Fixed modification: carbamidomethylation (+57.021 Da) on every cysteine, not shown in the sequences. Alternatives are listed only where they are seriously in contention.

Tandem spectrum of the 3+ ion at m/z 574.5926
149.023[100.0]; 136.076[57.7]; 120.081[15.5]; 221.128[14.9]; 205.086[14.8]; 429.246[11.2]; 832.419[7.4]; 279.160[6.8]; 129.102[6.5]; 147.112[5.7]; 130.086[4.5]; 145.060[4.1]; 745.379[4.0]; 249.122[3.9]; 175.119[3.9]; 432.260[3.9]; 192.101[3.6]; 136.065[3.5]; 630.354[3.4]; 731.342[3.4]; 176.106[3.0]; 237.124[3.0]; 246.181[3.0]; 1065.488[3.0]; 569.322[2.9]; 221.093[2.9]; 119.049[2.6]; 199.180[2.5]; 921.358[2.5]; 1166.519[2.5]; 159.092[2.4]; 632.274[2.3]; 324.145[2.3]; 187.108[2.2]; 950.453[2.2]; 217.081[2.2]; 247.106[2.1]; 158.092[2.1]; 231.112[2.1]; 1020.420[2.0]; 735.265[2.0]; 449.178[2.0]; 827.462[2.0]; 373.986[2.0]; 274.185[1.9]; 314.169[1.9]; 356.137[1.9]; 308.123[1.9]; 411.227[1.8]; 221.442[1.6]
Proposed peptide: SGYTFTDYAM[+15.9949]HWVK
P(correct): 99%
Monoisotopic mass: 1720.7555 Da | Bond coverage: 9 of 13 | Measured neutral mass: 1720.756 Da | Peptide ends: one end was not made by the enzyme | Stretches of unproven order: S1-G2, T4-F5, Y8-M10
Peaks accounted for:
147.112 y(1) +K
246.181 y(2) +V
432.260 y(3) +W
569.322 y(4) +H
950.453 y(7) +YAM[+15.9949]
1065.488 y(8) +D
1166.519 y(9) +T
145.060 b(2) +SG
308.123 b(3) +Y
129.102 y(1)-H2O
130.086 y(1)-NH3
356.137 internal AM[+15.9949]H
120.081 immonium F
136.076 immonium Y
159.092 immonium W

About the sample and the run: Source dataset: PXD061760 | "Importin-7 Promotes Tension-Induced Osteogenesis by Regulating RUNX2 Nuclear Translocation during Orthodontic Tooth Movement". The origin of the sample is Rattus norvegicus. Recorded for this sample: material: bone marrow mesenchymal stem cells (lysate); pull-down: anti-IPO7 antibody; extract: immunoprecipitate. Proteolysis was carried out with trypsin. The spectra were recorded on Q Exactive. Processing: isotope clusters collapsed and converted to charge 1; other peaks left as measured.